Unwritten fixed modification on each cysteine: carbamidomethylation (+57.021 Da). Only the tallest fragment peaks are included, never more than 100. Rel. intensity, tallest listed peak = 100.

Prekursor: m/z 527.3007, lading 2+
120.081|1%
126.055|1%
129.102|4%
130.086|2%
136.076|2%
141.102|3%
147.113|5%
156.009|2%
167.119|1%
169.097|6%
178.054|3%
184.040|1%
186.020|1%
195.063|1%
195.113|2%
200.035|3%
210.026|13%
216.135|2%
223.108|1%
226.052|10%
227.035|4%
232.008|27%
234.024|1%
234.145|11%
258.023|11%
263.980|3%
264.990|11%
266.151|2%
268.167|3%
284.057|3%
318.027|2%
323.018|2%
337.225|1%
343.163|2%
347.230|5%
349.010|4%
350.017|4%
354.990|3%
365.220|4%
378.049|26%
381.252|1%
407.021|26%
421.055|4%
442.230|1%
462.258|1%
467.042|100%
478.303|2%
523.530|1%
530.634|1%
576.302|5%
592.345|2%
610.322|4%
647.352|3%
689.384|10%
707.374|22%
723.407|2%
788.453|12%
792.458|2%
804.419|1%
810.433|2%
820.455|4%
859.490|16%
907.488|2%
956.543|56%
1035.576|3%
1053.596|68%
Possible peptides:
#1 PPAVLNDISK (99%)
Modified residues: none; Elemental formula: C47H80N12O15; Theoretical neutral mass: 1052.5866 Da; Precursor mass error: +0.2 ppm; Explained intensity: 46%; Backbone bonds with an ion: 9 of 9; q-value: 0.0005; Precursor neutral mass: 1052.587 Da; Cleavage: one end was not made by the enzyme; Order not shown by the fragments: none
Annotation:
mz,ion
1053.596,p
956.543,y9
707.374,b7
859.490,y8
788.453,y7
234.145,y2
689.384,y6
147.113,y1
347.230,y3
576.302,y5
365.220,b4
610.322,int PAVLND
129.102,y1-H2O
820.455,b8
268.167,int PAV
216.135,y2-H2O
130.086,y1-NH3
266.151,b3
792.458,a8
907.488,b9
478.303,b5
343.163,int LND
592.345,b6
195.113,b2
337.225,a4
381.252,int PAVL
462.258,y4
442.230,int VLND
167.119,a2

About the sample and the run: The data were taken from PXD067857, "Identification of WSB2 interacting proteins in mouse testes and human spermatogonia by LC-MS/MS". Species listed for the study: Homo sapiens and Mus musculus. Conditions of this sample: material: spermatogonia cell line lysate; treatment: anti-WSB2 pull-down. The proteins were cleaved with trypsin. MS used: Orbitrap Fusion Lumos. Charge deconvolution was applied to those fragments whose charge was readable.